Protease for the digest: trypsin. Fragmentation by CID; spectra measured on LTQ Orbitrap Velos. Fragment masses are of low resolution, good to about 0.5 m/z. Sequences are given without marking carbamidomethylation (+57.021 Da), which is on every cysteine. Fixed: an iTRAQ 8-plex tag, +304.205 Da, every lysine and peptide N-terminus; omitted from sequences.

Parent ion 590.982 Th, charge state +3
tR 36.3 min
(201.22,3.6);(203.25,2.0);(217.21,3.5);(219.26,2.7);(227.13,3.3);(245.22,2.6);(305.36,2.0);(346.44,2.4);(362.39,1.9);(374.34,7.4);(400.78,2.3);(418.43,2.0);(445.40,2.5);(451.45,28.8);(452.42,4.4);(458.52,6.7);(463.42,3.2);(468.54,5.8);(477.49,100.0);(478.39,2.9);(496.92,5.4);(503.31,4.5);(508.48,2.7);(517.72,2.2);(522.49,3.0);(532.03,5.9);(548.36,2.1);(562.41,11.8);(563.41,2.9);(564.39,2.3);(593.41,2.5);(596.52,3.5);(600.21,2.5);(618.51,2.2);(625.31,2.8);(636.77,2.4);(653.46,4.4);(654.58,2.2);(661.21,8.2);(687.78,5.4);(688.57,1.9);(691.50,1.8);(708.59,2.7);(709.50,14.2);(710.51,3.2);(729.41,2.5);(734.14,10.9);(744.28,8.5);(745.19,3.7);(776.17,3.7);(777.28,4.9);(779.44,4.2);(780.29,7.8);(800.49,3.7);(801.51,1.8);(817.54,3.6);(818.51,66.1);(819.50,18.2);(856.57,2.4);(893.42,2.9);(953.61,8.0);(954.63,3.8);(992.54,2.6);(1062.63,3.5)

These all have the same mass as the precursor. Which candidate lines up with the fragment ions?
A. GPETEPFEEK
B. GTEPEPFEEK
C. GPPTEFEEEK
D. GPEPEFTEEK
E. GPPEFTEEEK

Option B.

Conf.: 99%
Assigned peaks: y1 (451.45); y3 (709.50); y4 (856.57); y5 (953.61); y5++ (477.49); b1 (362.39); b2 (463.42); b5 (818.51); b7 (1062.63); b9++ (661.21); y2-H2O (562.41); b2-H2O (445.40); y1 13C (452.42); y3 13C (710.51); b5 13C (819.50); y5 13C (954.63)